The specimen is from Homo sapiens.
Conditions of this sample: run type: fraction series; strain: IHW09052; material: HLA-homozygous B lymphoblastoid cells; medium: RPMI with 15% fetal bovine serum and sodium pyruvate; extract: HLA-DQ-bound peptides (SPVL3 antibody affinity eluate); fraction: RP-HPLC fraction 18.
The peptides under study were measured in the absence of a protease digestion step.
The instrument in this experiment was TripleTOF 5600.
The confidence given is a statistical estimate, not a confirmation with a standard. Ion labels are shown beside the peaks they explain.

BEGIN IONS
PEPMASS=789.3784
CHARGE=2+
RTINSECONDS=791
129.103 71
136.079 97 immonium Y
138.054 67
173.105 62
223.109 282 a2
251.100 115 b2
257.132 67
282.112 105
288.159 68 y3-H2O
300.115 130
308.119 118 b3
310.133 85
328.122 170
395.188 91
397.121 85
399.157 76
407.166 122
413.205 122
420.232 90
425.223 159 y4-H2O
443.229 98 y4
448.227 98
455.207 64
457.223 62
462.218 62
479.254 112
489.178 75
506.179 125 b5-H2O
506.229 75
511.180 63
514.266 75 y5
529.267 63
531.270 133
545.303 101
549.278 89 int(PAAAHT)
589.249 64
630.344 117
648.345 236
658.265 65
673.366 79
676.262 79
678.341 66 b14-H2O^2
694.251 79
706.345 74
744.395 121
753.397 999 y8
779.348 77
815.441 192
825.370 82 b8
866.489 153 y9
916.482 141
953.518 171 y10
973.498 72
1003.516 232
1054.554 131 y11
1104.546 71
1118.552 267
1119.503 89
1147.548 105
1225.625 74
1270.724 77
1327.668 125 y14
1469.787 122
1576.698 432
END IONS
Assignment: SYGSETSIPAAAHTVS
ID confidence: very strong
Mods: none; Elemental formula: C67H104N18O26; Theoretical neutral mass: 1576.7369 Da; Precursor error: +3.4 ppm; Share of listed intensity explained: 37%; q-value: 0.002; Protein's organism: Homo sapiens; Order not shown by the fragments: S1-Y2, S4-E5, P9-A11, H13-S16